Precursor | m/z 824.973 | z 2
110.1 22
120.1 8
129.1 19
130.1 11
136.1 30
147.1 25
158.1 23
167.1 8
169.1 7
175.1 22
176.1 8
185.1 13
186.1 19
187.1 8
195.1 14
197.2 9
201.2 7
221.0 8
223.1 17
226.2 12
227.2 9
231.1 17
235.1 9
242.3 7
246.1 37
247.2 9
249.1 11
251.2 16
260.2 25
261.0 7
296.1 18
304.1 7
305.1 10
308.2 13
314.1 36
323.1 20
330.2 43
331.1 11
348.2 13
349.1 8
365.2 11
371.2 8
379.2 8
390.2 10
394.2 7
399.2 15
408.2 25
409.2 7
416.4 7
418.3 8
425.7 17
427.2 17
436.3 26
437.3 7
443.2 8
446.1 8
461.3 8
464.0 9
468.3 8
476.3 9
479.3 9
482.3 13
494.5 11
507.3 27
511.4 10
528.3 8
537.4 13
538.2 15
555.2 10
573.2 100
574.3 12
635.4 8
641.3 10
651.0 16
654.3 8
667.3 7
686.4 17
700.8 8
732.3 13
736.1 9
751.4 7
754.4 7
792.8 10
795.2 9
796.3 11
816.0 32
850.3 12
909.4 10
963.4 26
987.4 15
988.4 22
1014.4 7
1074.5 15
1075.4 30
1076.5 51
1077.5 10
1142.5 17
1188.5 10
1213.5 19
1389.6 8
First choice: KGHIAGATNLLPSEIK [confident]
Formula: C73H125N21O22; Theoretical neutral mass: 1647.9308 Da
Peak annotations:
y1: 147.1
y2: 260.2
y4: 476.3
y5: 573.2
y6: 686.4
y9: 1014.4
y11: 1142.5
b2: 186.1
b3: 323.1
b4: 436.3
b5: 507.3
b7: 635.4
b9: 850.3
b10: 963.4
b11: 1076.5
b14: 1389.6
y1-H2O: 129.1
y2-H2O: 242.3
y5-H2O: 555.2
b2-NH3: 169.1
b3-H2O: 305.1
b4-H2O: 418.3
a2: 158.1
a4: 408.2
a5: 479.3
precursor-H2O^2+: 816.0
Imm-H: 110.1
b4 iso1: 437.3
y5 iso1: 574.3
b11 iso1: 1077.5

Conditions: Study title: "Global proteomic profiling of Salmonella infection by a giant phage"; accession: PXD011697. Sampled organism(s): Salmonella phage SPN3US. Conditions of this sample: material: cells; medium: M9CA medium with glucose. Protease used: trypsin. Instrument for these spectra: Orbitrap Fusion Lumos. Fragment m/z values are accurate only to about 0.5.